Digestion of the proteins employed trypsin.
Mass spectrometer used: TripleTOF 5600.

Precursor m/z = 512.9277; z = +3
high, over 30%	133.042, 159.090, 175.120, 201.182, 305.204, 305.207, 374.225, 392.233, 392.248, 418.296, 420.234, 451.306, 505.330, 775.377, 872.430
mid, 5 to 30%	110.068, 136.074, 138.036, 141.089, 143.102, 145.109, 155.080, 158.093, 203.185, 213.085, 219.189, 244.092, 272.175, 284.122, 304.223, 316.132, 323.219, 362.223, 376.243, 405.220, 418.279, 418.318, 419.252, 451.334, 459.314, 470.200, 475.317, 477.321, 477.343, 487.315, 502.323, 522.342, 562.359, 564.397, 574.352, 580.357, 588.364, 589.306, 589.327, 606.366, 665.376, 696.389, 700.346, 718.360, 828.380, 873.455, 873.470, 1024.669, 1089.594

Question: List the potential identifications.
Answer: [iTRAQ8plex]-SLC[Carbamidomethyl]PGEWIDR
Confidence: 99%

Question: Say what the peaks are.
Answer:
ion	m/z
y1-NH3	158.093
imm W	159.090
y1	175.120
b1	392.248
b2-H2O	487.315
b2	505.330
y4	589.306
y5-H2O	700.346
y5	718.360
y6	775.377
y7	872.430

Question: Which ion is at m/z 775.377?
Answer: m/z 775.377 is labelled y6, which refers to the last 6 residues (GEWIDR), charge 1+.

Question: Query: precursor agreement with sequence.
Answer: The m/z calculates to 512.9309, so the error is -6.3 ppm.